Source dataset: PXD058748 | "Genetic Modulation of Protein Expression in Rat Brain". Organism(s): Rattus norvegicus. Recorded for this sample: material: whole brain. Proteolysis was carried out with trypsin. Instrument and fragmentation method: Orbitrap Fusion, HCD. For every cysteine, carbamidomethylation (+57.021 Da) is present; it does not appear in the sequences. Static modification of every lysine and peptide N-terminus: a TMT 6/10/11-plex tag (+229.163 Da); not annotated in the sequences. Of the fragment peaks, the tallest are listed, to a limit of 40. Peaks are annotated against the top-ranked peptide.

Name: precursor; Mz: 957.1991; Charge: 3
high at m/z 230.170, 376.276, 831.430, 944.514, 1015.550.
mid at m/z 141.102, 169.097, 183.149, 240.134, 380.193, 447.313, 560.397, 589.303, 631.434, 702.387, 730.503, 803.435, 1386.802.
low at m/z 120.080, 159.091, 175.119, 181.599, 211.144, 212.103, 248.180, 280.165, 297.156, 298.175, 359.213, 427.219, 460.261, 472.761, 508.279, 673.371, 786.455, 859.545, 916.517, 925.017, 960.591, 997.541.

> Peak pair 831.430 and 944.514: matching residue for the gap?
It works out to 113.084, which fits leucine or isoleucine (L/I) (residue mass 113.084).

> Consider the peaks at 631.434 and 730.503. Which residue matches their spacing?
Spacing 99.069 -> valine (V), residue mass 99.068.

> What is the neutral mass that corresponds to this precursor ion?
Subtract 1.00728 from the m/z and multiply the result by 3: 2868.575 Da.

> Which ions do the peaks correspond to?
- 831.43: b5
- 1015.55: b7
- 944.51: b6
- 230.17: intact tag
- 376.28: y1
- 447.31: y2
- 631.43: y4
- 589.30: b3
- 702.39: b4
- 560.40: y3
- 240.13: int(APA)
- 169.10: int(AP)
- 183.15: int(PL-28)
- 730.50: y5
- 141.10: int(AP-28)
- 1386.80: y11
- 803.44: a5
- 298.18: int(PLS)
- 297.16: int(PAAG)
- 359.21: b1
- 997.54: b7-18
- 960.59: y7
- 427.22: int(PLSE)
- 211.14: int(PL)
- 280.17: int(PLS-18)
- 916.52: a6
- 460.26: b2
- 859.55: y6

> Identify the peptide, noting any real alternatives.
ETELELAPAAGTAPLSETEVALAK (confident, 99%)

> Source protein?
Microtubule-associated protein 4 (Map4, Q5M7W5), residues 376 to 399.

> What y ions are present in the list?
y1, y2, y3, y4, y5, y6, y7 and y11.